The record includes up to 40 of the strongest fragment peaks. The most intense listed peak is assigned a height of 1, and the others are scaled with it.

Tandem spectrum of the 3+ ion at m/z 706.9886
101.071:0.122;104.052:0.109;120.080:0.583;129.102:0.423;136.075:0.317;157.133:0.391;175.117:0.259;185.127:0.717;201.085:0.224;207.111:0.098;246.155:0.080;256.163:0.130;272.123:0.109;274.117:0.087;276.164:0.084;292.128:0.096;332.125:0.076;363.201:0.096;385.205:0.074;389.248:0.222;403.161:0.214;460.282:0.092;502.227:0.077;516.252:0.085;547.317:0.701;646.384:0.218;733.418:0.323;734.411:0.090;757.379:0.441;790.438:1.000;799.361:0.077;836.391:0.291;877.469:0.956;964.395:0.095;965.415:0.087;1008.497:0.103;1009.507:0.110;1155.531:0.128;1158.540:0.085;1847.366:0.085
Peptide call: IAAEMVDSM[Oxidation]M[Oxidation]MSGSVSAITR (65%) / IAAEMVDSM[Oxidation]MM[Oxidation]SGSVSAITR (25%)
Localization is not certain.
Precursor neutral mass: 2117.944 Da
Peaks accounted for for the leading candidate:
mz,ion
104.052,Imm-M
157.133,a2
175.117,y1
185.127,b2
201.085,internal AE
256.163,b3
272.123,internal AAE
276.164,y2
332.125,internal AEM
385.205,b4
389.248,y3
403.161,internal AAEM
460.282,y4
516.252,b5
547.317,y5
646.384,y6
733.418,y7
790.438,y8
799.361,b8-H2O
877.469,y9
964.395,b9
1008.497,y10
1009.507,y10 isotope
1155.531,y11

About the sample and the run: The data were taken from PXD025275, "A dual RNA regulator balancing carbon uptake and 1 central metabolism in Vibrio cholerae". Sample source (organism): Vibrio cholerae O1 biovar El Tor str. N16961. Anti-FLAG co-immunoprecipitation from mid-log LB cultures; SP3 cleanup, reduction, alkylation, trypsin digestion; nanoLC on Acclaim PepMap C18 (50 cm) coupled to Q Exactive Plus; Proteome Discoverer SequestHT search. Recorded for this sample: material: cell lysate immunoprecipitate; genotype: wild type with empty vector control; treatment: anti-FLAG pull-down; medium: LB; time: mid-log phase. Digestion of the proteins employed trypsin. Peptides were fragmented with HCD and the spectra were recorded on Q Exactive Plus.